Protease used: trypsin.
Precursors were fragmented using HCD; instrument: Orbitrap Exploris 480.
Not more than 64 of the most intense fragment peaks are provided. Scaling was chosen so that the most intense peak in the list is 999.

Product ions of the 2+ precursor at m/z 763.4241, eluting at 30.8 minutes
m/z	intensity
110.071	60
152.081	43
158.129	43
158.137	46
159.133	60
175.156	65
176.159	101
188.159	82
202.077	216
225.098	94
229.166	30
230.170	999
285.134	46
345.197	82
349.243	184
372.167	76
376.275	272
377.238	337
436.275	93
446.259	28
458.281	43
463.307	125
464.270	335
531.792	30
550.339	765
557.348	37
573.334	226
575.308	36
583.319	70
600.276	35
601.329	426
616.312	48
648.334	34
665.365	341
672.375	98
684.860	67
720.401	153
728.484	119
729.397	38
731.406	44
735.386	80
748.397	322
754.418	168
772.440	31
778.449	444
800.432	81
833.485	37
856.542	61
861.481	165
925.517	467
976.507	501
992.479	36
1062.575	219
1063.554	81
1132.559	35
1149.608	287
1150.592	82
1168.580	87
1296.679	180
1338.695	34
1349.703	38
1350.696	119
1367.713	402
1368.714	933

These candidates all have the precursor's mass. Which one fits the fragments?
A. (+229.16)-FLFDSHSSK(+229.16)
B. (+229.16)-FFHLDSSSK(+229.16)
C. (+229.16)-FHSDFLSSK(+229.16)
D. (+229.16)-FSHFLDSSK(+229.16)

(D)
Counting the matched b and y ions gives 9 for A, 9 for B, 11 for C and 16 for D.

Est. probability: 0.99
Marked peaks: 110.07: immonium H, 225.10: int SH, 230.17: intact tag, 285.13: int HF, 349.24: a1, 372.17: int SHF, 376.28: y1, 377.24: b1, 436.28: a2, 446.26: b2-H2O, 463.31: y2, 464.27: b2, 531.79: y7²⁺, 550.34: y3, 573.33: a3, 575.31: y8²⁺, 583.32: b3-H2O, 601.33: b3, 648.33: y4-NH3, 665.37: y4, 720.40: a4, 748.40: b4, 754.42: p-H2O²⁺, 778.45: y5, 833.49: a5, 861.48: b5, 925.52: y6, 976.51: b6, 1062.58: y7, 1132.56: b8-H2O, 1149.61: y8